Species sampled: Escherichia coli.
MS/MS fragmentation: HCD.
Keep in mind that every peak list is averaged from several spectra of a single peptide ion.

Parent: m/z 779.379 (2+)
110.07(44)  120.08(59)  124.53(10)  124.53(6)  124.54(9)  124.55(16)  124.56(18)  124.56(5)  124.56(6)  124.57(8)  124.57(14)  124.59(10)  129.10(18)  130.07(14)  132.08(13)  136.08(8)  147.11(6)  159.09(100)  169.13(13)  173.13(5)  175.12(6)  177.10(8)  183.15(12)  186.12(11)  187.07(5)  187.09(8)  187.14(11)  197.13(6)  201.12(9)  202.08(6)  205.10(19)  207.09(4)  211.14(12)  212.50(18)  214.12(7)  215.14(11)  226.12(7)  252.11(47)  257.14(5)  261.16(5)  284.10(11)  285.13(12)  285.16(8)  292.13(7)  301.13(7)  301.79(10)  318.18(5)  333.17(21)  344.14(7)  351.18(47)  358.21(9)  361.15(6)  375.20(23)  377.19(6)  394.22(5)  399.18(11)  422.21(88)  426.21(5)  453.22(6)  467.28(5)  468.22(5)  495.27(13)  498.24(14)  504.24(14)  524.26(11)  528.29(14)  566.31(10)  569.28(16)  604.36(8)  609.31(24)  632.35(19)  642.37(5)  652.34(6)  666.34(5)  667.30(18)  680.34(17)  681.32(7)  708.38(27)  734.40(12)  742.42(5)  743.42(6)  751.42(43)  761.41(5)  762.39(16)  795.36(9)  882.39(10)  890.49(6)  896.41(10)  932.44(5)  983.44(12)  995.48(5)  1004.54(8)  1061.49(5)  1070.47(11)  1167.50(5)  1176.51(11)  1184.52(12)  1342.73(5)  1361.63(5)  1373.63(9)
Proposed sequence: PVGKDENDNVEVSR
Est. probability: 90%
Alternative assignments: none close
Elemental formula: C63H104N20O26
Explained intensity: 4%
Backbone bonds with an ion: 5 of 13
Protein match: Serine--tRNA ligase (serS, P0A8L1)
Location: 112-125
Taxon: Escherichia coli
Order not fixed by the main ion series: P1-V2, G3-K4, N7-S13
Assigned peaks:
a2 169.13
y1 175.12
b2 197.13
y12²⁺ 681.32
y8 932.44
y9 1061.49
y10 1176.51
y12 1361.63